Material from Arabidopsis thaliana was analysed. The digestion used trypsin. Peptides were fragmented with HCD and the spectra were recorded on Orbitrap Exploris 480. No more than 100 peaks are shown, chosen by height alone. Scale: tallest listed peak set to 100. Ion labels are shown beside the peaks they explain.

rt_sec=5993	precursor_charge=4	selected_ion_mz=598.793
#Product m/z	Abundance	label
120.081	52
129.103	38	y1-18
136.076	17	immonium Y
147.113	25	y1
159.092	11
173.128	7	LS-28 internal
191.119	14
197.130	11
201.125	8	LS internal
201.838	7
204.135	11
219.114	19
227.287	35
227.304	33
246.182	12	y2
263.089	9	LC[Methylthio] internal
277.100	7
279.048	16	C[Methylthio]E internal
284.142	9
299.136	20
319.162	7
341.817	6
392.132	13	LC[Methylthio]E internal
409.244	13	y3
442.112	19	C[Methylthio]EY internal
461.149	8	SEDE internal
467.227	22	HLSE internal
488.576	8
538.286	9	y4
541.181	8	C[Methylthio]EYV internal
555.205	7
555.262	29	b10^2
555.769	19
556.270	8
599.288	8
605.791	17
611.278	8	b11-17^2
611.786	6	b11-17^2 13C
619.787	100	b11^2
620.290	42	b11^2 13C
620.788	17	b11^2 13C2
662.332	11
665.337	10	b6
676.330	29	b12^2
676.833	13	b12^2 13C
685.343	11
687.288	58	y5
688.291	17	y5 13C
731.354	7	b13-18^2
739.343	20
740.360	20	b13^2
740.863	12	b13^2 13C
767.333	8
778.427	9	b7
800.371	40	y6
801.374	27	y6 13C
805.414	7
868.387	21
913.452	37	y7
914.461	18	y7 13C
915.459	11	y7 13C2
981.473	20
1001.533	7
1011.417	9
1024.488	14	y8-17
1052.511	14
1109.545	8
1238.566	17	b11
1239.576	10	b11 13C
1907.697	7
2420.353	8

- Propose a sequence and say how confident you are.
  VKDGQHLSEDELQLLC[Methylthio]EYVK (0.99)

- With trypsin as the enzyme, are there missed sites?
  1, located after K2.

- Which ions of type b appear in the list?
  b6, b7, b10, b11, b12 and b13.